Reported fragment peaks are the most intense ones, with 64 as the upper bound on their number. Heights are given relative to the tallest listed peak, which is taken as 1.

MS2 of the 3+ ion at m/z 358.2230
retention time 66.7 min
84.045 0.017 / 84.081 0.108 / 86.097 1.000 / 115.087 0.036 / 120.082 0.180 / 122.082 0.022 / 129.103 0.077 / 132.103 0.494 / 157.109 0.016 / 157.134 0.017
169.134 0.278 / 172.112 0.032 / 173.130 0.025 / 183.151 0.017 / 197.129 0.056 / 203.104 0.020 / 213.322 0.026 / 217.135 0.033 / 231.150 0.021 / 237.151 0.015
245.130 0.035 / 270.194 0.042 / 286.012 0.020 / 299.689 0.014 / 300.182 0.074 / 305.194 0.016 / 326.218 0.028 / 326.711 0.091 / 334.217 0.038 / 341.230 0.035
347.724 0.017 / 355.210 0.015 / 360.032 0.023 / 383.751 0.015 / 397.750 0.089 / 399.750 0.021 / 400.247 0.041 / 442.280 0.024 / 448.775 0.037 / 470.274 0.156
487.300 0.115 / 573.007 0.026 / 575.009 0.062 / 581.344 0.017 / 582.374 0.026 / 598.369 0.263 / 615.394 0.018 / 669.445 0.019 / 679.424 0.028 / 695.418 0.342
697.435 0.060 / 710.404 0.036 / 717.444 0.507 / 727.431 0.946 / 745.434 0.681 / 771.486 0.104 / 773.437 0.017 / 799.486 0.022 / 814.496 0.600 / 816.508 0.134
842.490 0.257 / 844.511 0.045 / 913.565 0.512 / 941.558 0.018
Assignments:
y_1: 132.103
b_2: 270.194
b_3: 341.230
b_4: 470.274
b_5: 598.369
b_5++: 299.689
b_6: 745.434
b_7: 842.490
b_8: 941.558
b_5-NH3: 581.344
b_6-H2O: 727.431
a_4: 442.280
a_6: 717.444
a_7: 814.496
a_8: 913.565
int(PV-CO): 169.134
int(PV): 197.129
int(FP-CO): 217.135
int(FP): 245.130
imm E-H2O: 84.045
imm K-NH3: 84.081
imm L/I: 86.097
imm F: 120.082
Peptide call: RLAEKFPVI
Confidence: firm
Molecular formula: C51H85N13O12
Calculated monoisotopic mass: 1071.6441 Da
Cleavages seen: 7 of 8
Protein match: Sorting nexin-18 (SNX18, Q96RF0)
Residues: 322-330
Observed mass: 1071.647 Da
Order not shown by the fragments: R1-L2

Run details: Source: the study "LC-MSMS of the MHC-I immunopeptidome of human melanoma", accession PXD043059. organism=Homo sapiens. The sample: extract: MHC class I immunoprecipitated peptides. Digestion: none; peptides measured without protease treatment. The instrument was orbitrap.